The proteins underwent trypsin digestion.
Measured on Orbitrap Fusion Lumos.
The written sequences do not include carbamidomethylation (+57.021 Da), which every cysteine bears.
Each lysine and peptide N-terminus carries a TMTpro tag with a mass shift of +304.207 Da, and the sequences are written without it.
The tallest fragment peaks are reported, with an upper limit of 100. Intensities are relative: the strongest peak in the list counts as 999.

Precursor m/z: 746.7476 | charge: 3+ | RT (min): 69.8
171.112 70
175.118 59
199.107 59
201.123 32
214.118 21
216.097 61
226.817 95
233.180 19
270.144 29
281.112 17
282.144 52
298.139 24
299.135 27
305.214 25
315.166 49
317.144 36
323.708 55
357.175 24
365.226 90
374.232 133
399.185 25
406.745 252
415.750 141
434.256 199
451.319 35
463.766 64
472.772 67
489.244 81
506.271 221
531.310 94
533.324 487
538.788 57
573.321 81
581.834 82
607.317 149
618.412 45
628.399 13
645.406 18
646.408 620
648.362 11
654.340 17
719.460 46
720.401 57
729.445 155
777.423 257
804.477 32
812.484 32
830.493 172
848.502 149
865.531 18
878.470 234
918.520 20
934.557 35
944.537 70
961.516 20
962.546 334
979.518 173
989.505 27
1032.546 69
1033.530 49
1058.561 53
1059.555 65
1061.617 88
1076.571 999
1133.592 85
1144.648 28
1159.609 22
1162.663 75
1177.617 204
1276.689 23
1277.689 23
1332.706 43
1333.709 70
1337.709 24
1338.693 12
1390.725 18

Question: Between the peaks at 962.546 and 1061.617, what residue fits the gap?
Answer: The gap comes to 99.071. The residue that fits is valine (V), residue mass 99.068.

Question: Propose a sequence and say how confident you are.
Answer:
1) EVLTTNVTPTTGLTPYAR, near certain, 99%

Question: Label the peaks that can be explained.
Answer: 1076.57 (y10), 646.41 (b3), 533.32 (b2), 962.55 (b6), 777.42 (y7), 878.47 (y8), 506.27 (y4), 1177.62 (y11), 434.26 (b1), 979.52 (y9), 830.49 (b5-H2O), 729.45 (b4-H2O), 607.32 (y5), 848.50 (b5), 1061.62 (b7), 489.24 (y4-NH3), 1162.66 (b8), 171.11 (int GL), 944.54 (b6-H2O), 1059.56 (y10-H2O isotope), 216.10 (int TN), 175.12 (y1), 199.11 (int TP), 720.40 (y6), 538.79 (y10^2), 1058.56 (y10-H2O), 315.17 (int TNV), 618.41 (a3), 317.14 (int TTN), 934.56 (a6), 201.12 (int VT), 1144.65 (b8-H2O), 299.14 (int TTN-H2O), 305.21 (whole tag), 357.18 (int PTTG), 1277.69 (y12 isotope), 1276.69 (y12), 1159.61 (y11-H2O), 214.12 (int NV), 961.52 (y9-H2O), 1390.73 (y13), 628.40 (b3-H2O)